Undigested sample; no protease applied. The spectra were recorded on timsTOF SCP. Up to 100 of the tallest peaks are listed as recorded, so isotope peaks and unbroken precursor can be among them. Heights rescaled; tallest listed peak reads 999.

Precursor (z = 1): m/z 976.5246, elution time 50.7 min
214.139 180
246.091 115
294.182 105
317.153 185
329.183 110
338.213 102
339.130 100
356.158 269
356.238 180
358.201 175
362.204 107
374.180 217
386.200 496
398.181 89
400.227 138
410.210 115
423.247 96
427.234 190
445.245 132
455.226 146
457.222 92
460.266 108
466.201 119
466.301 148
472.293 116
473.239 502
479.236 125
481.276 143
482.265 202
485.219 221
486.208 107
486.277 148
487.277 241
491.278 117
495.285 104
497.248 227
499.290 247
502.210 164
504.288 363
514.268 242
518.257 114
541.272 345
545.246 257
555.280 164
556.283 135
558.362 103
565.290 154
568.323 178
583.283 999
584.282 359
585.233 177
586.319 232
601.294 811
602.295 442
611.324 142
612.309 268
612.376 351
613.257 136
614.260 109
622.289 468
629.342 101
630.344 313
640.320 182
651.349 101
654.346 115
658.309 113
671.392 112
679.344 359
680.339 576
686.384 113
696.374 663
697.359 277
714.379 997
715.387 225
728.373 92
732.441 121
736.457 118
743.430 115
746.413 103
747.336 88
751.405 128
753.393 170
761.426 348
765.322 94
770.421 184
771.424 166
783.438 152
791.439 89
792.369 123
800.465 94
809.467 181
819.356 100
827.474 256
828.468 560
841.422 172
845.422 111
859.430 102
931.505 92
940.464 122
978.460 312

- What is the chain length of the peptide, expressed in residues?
  Number of residues: 9.

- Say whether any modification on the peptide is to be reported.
  No, there is none to report.

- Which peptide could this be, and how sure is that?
  SQTGVQILM [almost certain]

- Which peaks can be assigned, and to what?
  317.153 b3; 356.158 b4-H2O; 374.180 b4; 386.200 internal QTGV; 445.245 a5; 455.226 b5-H2O; 473.239 b5; 486.277 y4-H2O; 487.277 y4-NH3; 504.288 y4; 583.283 b6-H2O; 584.282 b6-H2O 13C; 586.319 y5-NH3; 601.294 b6; 602.295 b6 13C; 686.384 a7; 696.374 b7-H2O; 697.359 b7-NH3; 714.379 b7; 715.387 b7 13C; 743.430 y7-H2O; 761.426 y7; 809.467 b8-H2O; 827.474 b8

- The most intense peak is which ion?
  m/z 583.283 is labelled b6-H2O, which refers to the first 6 residues (SQTGVQ), charge 1+ after loss of water.